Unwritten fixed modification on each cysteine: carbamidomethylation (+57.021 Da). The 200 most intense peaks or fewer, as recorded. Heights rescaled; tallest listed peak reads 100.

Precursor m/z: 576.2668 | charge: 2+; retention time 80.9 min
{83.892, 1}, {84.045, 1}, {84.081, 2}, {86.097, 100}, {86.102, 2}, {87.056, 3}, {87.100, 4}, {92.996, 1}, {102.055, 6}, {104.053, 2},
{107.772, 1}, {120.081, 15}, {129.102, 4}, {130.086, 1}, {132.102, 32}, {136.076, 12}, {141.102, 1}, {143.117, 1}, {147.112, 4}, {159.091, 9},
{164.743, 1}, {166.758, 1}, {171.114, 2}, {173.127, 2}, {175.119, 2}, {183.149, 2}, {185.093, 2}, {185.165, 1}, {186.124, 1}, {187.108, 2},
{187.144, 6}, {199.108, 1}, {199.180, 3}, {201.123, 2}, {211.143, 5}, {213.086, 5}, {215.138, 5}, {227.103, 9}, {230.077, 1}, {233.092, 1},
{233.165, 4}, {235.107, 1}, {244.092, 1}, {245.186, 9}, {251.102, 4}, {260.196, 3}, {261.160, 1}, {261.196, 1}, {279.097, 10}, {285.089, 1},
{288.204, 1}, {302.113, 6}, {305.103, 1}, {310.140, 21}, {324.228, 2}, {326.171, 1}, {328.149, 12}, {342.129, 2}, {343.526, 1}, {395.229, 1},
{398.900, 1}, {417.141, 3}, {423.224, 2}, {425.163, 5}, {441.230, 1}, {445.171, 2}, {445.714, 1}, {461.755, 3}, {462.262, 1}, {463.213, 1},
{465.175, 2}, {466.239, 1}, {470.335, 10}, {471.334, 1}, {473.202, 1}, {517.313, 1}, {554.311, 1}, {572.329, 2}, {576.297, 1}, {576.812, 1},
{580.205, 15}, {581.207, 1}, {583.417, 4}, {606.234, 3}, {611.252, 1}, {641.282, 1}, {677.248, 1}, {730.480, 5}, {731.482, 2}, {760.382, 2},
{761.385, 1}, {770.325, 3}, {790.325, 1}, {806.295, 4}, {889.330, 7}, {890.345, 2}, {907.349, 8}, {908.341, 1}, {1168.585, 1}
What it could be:
#1 YDWDPETIL, 99%
Formula: C54H74N10O18 | Calculated monoisotopic mass: 1150.5183 Da | Precursor error: +0.7 ppm | Bond coverage: 7 of 8 | From protein: NADP-dependent oxidoreductase domain-containing protein (PSYICH_LOCUS8963, A0A9P0GAC3) | Location: 282-290
Assigned peaks: imm(E-H2O) (84.045); imm(L/I) (86.097); imm(L/I) iso1 (87.100); imm(E) (102.055); y1 (132.102); imm(Y) (136.076); imm(W) (159.091); int. DP-CO (185.093); int. TI-CO (187.144); int. PE-CO (199.108); int. DP (213.086); int. TI (215.138); int. PE (227.103); y2 (245.186); a2 (251.102); b2 (279.097); int. DW (302.113); int. PET-H2O (310.140); int. PET (328.149); int. DPE (342.129); int. DWD (417.141); b3 (465.175); y5-H2O (554.311); y5 (572.329); b4 (580.205); b4 iso1 (581.207); b5 (677.248); b6 (806.295); b7-H2O (889.330); b7 (907.349)

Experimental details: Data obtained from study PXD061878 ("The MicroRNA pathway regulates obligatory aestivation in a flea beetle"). Taxon: Psylliodes chrysocephalus. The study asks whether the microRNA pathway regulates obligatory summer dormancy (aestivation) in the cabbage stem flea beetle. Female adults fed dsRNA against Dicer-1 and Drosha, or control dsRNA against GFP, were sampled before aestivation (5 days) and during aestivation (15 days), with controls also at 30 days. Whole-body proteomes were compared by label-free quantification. Experimental condition: material: whole body, adult females (pool of 4). For digestion, trypsin was used. Instrument and fragmentation method: Q Exactive, HCD.